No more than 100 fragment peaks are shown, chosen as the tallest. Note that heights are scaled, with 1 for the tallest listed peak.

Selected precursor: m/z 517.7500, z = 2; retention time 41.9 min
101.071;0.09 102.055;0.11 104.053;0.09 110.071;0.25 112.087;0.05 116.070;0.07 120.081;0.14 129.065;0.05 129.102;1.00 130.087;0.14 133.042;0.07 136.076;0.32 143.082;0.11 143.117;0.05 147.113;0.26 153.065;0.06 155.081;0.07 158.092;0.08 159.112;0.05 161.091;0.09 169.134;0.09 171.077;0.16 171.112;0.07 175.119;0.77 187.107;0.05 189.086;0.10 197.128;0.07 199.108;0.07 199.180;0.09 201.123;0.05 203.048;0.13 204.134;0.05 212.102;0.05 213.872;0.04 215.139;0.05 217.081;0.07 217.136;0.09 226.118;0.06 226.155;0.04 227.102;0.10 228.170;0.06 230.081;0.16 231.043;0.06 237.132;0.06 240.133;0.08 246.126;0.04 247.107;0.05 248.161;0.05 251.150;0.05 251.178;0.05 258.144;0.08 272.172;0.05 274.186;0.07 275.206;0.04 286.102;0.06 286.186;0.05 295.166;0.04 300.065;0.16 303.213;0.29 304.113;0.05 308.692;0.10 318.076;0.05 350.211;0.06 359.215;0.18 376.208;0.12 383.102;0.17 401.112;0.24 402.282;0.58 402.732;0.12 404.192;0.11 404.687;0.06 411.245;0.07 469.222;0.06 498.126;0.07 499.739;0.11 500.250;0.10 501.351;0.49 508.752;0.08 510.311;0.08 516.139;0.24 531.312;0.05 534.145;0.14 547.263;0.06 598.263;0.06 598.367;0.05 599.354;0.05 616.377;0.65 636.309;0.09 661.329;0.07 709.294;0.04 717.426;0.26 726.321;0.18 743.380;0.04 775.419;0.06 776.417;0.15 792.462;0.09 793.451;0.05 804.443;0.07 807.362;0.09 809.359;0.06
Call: C[Pyro-carbamidomethyl]SSTDVVKR
Probability correct: 75%
Close rivals: something unlisted, 25%
Peaks accounted for:
y1 +R: 175.119
y2 +K: 303.213
y3 +V: 402.282
y4 +V: 501.351
y4^2: 251.178
y5 +D: 616.377
y5^2: 308.692
y6 +T: 717.426
y6^2: 359.215
y7^2 +S: 402.732
b2 +C[Pyro-carbamidomethyl]S: 231.043
b3 +S: 318.076
b5 +TD: 534.145
y1-NH3: 158.092
y2-NH3: 286.186
y5-H2O: 598.367
y5-NH3: 599.354
y6-H2O^2: 350.211
b3-H2O: 300.065
b4-H2O: 401.112
b5-H2O: 516.139
a2: 203.048
int. ST-CO: 161.091
int. ST-H2O: 171.077
int. ST: 189.086
int. TD: 217.081
int. VK: 228.170
int. STD-H2O: 286.102
int. STD: 304.113
immonium R-NH3: 112.087

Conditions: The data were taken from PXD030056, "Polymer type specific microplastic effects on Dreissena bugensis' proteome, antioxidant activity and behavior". The sample under study is from Dreissena rostriformis bugensis. The sample: material: digestive gland. Cleavage enzyme: trypsin. The mass spectrometer used for acquisition was Q Exactive HF-X.